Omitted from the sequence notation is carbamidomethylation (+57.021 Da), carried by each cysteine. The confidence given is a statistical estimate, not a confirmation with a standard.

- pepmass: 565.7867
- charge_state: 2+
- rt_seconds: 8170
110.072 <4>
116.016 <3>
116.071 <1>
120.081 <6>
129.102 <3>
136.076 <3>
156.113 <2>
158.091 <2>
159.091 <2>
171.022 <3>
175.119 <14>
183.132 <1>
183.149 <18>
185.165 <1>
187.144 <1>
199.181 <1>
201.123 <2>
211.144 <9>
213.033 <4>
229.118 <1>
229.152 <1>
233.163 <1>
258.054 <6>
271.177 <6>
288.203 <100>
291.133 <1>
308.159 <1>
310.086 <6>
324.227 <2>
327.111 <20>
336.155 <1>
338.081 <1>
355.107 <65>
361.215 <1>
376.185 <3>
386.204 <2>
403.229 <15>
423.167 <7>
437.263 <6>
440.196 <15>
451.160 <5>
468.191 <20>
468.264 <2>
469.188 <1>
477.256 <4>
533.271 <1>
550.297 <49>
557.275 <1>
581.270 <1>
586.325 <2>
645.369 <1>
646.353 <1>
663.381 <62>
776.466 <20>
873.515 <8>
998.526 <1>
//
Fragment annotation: {"y1": 175.119, "y2": 288.203, "y3": 403.229, "y4": 550.297, "y5": 663.381, "y6": 776.466, "y7": 873.515, "y7^2": 437.263, "b2": 258.054, "b3": 355.107, "b4": 468.191, "b5": 581.270, "y1-NH3": 158.091, "y2-NH3": 271.177, "y3-NH3": 386.204, "y4-NH3": 533.271, "y5-H2O": 645.369, "y5-NH3": 646.353, "y8-NH3^2": 477.256, "b3-NH3": 338.081, "b4-NH3": 451.160, "a3": 327.111, "a4": 440.196, "precursor-NH3^2": 557.275, "int PL-CO": 183.149, "int DL-CO": 201.123, "int PL": 211.144, "int DL": 229.118, "int N[Ammonia-loss]PL": 308.159, "int PLL": 324.227, "int LFD": 376.185, "int PLLFD": 586.325, "F immonium": 120.081}
Proposed peptide: CN[Ammonia-loss]PLLFDLR
Match probability: 90%
Precursor mass error: -0.1 ppm | Intensity explained: 90% | Protein: Integrin alpha-IIb (Itga2b, Q9QUM0) | Protein's organism: Mus musculus | Stretches of unproven order: C1-N2

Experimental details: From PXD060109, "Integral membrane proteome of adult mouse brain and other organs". The material is from Mus musculus. Proteins were subjected to digestion with trypsin.